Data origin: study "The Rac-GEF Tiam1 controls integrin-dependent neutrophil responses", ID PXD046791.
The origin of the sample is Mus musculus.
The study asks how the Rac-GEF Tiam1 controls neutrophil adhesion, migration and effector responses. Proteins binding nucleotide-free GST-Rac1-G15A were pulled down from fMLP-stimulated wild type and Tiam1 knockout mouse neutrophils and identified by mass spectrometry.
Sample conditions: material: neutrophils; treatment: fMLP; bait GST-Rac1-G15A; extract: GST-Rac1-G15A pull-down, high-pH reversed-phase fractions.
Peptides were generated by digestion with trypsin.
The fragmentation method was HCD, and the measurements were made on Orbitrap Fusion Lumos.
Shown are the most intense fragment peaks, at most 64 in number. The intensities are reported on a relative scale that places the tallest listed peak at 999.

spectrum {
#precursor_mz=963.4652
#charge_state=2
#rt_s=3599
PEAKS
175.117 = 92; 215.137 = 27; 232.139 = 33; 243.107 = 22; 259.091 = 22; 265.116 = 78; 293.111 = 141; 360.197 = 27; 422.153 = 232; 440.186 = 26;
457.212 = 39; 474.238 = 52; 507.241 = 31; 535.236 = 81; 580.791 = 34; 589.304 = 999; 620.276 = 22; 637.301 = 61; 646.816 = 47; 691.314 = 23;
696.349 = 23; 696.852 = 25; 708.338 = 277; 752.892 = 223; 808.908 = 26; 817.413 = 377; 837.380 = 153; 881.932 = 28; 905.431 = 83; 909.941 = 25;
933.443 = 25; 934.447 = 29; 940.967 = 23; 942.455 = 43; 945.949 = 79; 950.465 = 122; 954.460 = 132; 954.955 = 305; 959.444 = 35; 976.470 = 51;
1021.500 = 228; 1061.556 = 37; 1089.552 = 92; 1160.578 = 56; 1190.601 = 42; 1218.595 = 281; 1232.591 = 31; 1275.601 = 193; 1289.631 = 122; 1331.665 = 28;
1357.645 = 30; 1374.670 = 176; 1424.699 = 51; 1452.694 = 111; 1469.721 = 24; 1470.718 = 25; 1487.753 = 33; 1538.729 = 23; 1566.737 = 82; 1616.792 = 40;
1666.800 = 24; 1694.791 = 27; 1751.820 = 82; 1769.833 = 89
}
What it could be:
- YEEIVDRAIEAYNQGR, firm
Chemical formula: C83H128N24O29
Error: -6.3 ppm
Bond coverage: 15 of 15
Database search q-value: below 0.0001
Source protein: Neutrophilic granule protein (Ngp, O08692)
Taxon: Mus musculus
Annotated peaks:
y10++: 589.304
y14++: 817.413
precursor-NH3++: 954.955
b10: 1218.595
y6: 708.338
b3: 422.153
y9: 1021.500
y13++: 752.892
y11-NH3: 1275.601
y12-NH3: 1374.670
y7: 837.380
b2: 293.111
precursor-H2O++: 954.460
b11: 1289.631
y8: 950.465
b12: 1452.694
b9: 1089.552
y1: 175.117
b7: 905.431
b13: 1566.737
b15: 1751.820
b4: 535.236
a2: 265.116
y5: 637.301
y10-NH3: 1160.578
y4: 474.238
b8: 976.470
a12: 1424.699
y11++: 646.816
a10: 1190.601
y14-NH3: 1616.792
y4-NH3: 457.212
a9: 1061.556
b8-NH3: 959.444
y10-NH3++: 580.791
y2: 232.139
y13-NH3: 1487.753
a4: 507.241
y8-NH3 isotope: 934.447
y15++: 881.932
b14: 1694.791
y3: 360.197
y14-NH3++: 808.908
y8-NH3: 933.443
y12++ isotope: 696.852
a14: 1666.800
y6-NH3: 691.314
y12++: 696.349
a13: 1538.729
y5-NH3: 620.276
int EE: 259.091
int NQ: 243.107